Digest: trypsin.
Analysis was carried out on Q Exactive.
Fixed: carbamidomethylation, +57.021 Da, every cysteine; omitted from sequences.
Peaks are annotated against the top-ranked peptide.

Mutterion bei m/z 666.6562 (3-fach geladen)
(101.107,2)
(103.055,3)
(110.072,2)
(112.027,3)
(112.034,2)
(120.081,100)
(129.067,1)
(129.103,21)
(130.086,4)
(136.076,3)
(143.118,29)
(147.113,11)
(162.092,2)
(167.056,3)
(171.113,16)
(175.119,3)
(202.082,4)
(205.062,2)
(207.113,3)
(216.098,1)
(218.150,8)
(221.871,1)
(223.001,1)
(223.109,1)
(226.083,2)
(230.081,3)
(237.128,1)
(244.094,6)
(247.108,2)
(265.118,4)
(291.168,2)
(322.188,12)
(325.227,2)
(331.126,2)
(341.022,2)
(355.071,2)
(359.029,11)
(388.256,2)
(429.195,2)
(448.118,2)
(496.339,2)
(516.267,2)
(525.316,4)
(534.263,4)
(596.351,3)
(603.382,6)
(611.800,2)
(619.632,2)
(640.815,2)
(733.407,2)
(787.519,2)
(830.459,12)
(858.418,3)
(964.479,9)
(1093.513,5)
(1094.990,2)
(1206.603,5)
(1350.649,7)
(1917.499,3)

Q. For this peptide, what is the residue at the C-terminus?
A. Lysine (K).

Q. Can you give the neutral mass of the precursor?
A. Using (m/z − 1.00728) × 3, the mass is 1996.947 Da.

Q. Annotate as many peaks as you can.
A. 147.11 -> y1; 218.15 -> y2; 388.26 -> y4; 525.32 -> y5; 596.35 -> y6; 733.41 -> y7; 830.46 -> y8; 611.80 -> y12^2; 1350.65 -> y14; 171.11 -> b2; 129.10 -> y1-H2O; 130.09 -> y1-NH3; 143.12 -> a2; 129.07 -> internal AG; 202.08 -> internal SN; 205.06 -> internal GM[+15.9949]; 216.10 -> internal NE-CO; 226.08 -> internal NE-H2O; 244.09 -> internal NE; 331.13 -> internal SNE; 101.11 -> immonium K; 110.07 -> immonium H; 120.08 -> immonium F

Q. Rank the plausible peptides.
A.
1. GLFSNEAGM[+15.9949]GSTPHAHAVAK | 99%

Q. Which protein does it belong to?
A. Amino acid carrier (TPE_1876, S5ZVM0, Treponema pedis), residues 284 to 303.

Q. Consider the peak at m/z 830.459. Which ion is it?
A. m/z 830.459 is y8: the last 8 residues (PHAHAVAK), charge 1+.

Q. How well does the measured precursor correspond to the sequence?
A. A theoretical m/z of 666.6548 puts the error at +2.1 ppm.